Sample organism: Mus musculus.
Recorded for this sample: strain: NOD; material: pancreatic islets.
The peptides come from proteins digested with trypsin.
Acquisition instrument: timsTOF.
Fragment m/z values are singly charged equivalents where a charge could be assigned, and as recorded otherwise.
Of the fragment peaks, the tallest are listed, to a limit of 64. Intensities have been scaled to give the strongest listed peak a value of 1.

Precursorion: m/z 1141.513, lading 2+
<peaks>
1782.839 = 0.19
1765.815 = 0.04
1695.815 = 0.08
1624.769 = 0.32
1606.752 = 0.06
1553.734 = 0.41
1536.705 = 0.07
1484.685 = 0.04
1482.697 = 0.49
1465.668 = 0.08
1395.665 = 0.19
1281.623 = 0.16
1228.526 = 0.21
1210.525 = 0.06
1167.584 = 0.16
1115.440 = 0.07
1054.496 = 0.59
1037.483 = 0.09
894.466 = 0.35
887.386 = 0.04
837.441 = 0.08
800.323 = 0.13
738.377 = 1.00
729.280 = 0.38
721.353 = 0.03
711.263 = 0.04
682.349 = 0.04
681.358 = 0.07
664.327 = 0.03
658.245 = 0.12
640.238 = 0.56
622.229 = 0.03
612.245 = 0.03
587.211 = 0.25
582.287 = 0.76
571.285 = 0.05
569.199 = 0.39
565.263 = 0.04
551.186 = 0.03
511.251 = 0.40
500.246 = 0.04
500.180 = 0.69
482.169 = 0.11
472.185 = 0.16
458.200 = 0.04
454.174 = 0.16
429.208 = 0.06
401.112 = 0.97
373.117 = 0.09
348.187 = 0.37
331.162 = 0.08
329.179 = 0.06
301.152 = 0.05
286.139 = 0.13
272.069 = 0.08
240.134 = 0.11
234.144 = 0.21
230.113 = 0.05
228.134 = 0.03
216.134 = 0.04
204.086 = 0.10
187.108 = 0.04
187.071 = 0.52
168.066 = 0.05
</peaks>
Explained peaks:
GE internal: 187.071
VS internal: 187.108
y_2-H2O: 216.134
NI internal: 228.134
SAA internal: 230.113
y_2: 234.144
b_3: 272.069
GEV internal: 286.139
SAAA internal: 301.152
VSAA internal: 329.179
y_3-NH3: 331.162
y_3: 348.187
a_4: 373.117
b_4: 401.112
SNNI internal: 429.208
a_5: 472.185
b_5-H2O: 482.169
b_5: 500.180
y_4: 511.251
y_5-NH3: 565.263
b_6-H2O: 569.199
y_5: 582.287
b_6: 587.211
b_7-H2O: 640.238
b_7: 658.245
y_6-NH3: 664.327
y_6: 681.358
y_7-NH3: 721.353
b_8: 729.280
y_7: 738.377
b_9: 800.323
y_8: 837.441
y_9: 894.466
y_10: 1054.496
b_12: 1115.440
y_11: 1167.584
b_13: 1228.526
y_12: 1281.623
y_13: 1395.665
y_14-NH3: 1465.668
y_14: 1482.697
y_15-NH3: 1536.705
y_15: 1553.734
y_16-H2O: 1606.752
y_16: 1624.769
y_17: 1695.815
y_18-NH3: 1765.815
y_18: 1782.839
Possible sequences: {"C(pyrocam)AGEVSAAASNNIC(cam)GVGVAYNSK": "70%", "something unlisted": "30%"}